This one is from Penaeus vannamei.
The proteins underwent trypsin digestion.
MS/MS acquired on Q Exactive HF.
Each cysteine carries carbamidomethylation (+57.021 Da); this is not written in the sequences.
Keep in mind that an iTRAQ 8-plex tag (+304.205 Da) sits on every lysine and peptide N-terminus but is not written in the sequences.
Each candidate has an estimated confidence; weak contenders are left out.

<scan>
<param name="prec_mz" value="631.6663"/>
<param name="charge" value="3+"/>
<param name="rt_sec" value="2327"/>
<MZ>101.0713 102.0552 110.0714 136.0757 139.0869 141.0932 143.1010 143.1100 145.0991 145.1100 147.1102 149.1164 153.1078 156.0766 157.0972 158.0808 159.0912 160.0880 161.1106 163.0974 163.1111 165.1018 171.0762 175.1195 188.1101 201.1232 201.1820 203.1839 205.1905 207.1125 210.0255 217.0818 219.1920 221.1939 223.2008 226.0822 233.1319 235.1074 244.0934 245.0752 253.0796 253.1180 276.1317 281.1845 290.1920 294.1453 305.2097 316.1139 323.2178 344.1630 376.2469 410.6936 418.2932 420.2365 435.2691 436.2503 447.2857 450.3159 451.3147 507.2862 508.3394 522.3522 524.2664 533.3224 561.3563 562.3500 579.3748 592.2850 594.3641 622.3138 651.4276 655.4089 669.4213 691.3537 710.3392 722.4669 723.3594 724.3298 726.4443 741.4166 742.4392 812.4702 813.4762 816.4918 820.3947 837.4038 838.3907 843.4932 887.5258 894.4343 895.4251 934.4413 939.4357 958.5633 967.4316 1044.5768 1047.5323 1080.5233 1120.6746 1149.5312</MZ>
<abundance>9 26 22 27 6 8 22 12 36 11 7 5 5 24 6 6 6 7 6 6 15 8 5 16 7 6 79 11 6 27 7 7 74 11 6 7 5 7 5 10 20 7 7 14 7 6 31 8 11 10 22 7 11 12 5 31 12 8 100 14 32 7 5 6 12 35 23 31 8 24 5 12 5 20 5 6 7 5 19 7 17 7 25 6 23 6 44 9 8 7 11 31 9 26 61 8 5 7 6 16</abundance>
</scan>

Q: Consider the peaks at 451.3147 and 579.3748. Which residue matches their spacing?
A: Gap: 128.0601 | Match: glutamine (Q) | Residue mass: 128.0586

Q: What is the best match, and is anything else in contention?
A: MADTDELSFQK
How sure: confident

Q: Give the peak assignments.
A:
101.07: imm. Q
102.06: imm. E
290.19: y2++
305.21: cleaved tag
436.25: b1
451.31: y1
507.29: b2
562.35: y2-NH3
579.37: y2
622.31: b3
723.36: b4
726.44: y3
813.48: y4
838.39: b5
939.44: a6
967.43: b6
1080.52: b7
1149.53: b8-H2O

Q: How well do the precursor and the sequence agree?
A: The computed m/z is 631.6676; the error is therefore -2.1 ppm.

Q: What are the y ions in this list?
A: y1, y2, y3 and y4.

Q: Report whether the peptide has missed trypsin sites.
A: None were missed.